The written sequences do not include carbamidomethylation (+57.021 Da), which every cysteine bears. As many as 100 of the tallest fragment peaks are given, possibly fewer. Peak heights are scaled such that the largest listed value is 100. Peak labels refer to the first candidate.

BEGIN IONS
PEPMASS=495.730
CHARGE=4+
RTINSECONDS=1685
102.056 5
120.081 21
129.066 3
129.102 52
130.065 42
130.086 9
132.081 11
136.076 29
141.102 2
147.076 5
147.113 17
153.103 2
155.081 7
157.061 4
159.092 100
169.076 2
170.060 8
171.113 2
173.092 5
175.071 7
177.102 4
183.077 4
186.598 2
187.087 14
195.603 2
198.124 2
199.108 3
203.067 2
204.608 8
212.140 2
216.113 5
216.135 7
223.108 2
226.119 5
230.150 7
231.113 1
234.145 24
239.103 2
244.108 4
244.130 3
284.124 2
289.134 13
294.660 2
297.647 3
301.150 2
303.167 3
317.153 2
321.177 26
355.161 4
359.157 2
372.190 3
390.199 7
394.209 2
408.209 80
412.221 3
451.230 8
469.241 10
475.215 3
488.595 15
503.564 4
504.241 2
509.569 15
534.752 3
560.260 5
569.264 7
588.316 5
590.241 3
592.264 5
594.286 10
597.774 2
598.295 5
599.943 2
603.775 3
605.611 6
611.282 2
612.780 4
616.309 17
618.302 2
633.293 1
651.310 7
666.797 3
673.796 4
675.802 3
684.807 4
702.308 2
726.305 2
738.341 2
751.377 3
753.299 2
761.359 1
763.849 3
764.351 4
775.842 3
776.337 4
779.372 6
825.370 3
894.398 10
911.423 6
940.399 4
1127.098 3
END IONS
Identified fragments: 102.056 a1+, 120.081 imm. F, 129.102 y1-H2O+, 130.086 y1-NH3+, 136.076 imm. Y, 147.076 int. SS-CO, 147.113 y1+, 157.061 int. SS-H2O, 159.092 imm. W, 173.092 a2+, 175.071 int. SS, 183.077 b2-H2O+, 195.603 y4-H2O++, 203.067 int. DS, 204.608 y4++, 212.140 int. TK-H2O, 216.113 int. GW-CO, 216.135 y2-H2O+, 230.150 int. TK, 234.145 y2+, 244.108 int. GW, 244.130 b5++, 284.124 b3-H2O+, 289.134 y5-NH3++, 297.647 y5++, 303.167 y3-H2O+, 317.153 y6-H2O++, 321.177 y3+, 359.157 int. DKD, 390.199 y4-H2O+, 408.209 y4+, 412.221 b4-H2O+, 469.241 b5-H2O+, 534.752 y10++, 560.260 y15+++, 569.264 b10-H2O++, 592.264 y11++, 594.286 y5+, 612.780 b11-H2O++, 616.309 b6-H2O+, 633.293 y6-H2O+, 651.310 y6+, 673.796 y12++, 684.807 b13-H2O++, 738.341 y7+, 775.842 y14++, 776.337 y14++ isotope, 779.372 b7-H2O+, 825.370 y8+, 894.398 b8-H2O+, 940.399 y9+
Candidate peptides:
1) EATKGFYDKDSSGWSSSK - very high, 99%
Theoretical neutral mass: 1978.8908 Da | Matched intensity: 71% | Neutral mass: 1978.891 Da | Order taken from the database: E1-T3

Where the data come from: Sample source (organism): Homo sapiens. Sample details: strain: HEK293T; medium: DMEM with 10% fetal calf serum and 2 mM glutamine; method: Q Exactive, HCD, label-free. Cleavage enzyme: trypsin. Fragmentation technique: HCD.